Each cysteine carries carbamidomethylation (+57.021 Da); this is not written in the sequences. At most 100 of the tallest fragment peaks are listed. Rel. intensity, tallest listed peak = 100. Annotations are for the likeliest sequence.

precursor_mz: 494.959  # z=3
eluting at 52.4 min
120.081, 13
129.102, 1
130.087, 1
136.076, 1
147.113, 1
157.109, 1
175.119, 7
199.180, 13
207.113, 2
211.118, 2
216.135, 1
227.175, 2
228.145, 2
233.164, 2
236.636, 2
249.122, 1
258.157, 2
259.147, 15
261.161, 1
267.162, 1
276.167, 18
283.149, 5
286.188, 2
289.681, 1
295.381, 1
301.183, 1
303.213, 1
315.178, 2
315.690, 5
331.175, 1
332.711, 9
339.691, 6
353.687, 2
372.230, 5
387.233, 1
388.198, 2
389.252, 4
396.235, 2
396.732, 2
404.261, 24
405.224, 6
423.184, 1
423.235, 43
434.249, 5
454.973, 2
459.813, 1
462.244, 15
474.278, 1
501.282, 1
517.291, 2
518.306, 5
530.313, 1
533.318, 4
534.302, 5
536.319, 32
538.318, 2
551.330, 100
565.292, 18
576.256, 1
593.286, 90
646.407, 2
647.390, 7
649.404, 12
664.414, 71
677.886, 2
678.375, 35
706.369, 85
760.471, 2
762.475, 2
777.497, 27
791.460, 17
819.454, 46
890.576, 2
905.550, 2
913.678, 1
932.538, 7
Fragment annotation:
120.081 → imm. F
129.102 → y_1-H2O+
130.087 → y_1-NH3+
147.113 → y_1+
199.180 → internal IL-CO
211.118 → b_2-NH3+
227.175 → internal IL
228.145 → b_2+
233.164 → internal IF-CO
249.122 → internal FT
258.157 → internal TR
261.161 → internal IF
267.162 → y_4-H2O++
276.167 → y_4++
286.188 → y_2-NH3+
303.213 → y_2+
315.178 → b_3+
332.711 → y_5++
353.687 → b_6++
387.233 → y_3-NH3+
389.252 → y_6++
404.261 → y_3+
405.224 → internal FTR
434.249 → a_4+
462.244 → b_4+
518.306 → internal IFTR
533.318 → y_4-H2O+
534.302 → y_4-NH3+
551.330 → y_4+
565.292 → a_5+
576.256 → b_5-NH3+
593.286 → b_5+
646.407 → y_5-H2O+
647.390 → y_5-NH3+
664.414 → y_5+
678.375 → a_6+
706.369 → b_6+
760.471 → y_6-NH3+
777.497 → y_6+
791.460 → a_7+
819.454 → b_7+
890.576 → y_7+
932.538 → b_8+
Leading candidate: ARSFMILIFTRK
Certainty: 0.99
Chemical formula: C69H115N19O15S; Matched intensity: 80%; Cleavages seen: 10 of 11; Source protein: GTPase IMAP family member 4 (GIMAP4, Q9NUV9); Taxon: Homo sapiens; Neutral mass: 1481.855 Da; Stretches of unproven order: A1-R2

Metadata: The material is from Homo sapiens. Protease for the digest: trypsin. Fragmented by HCD.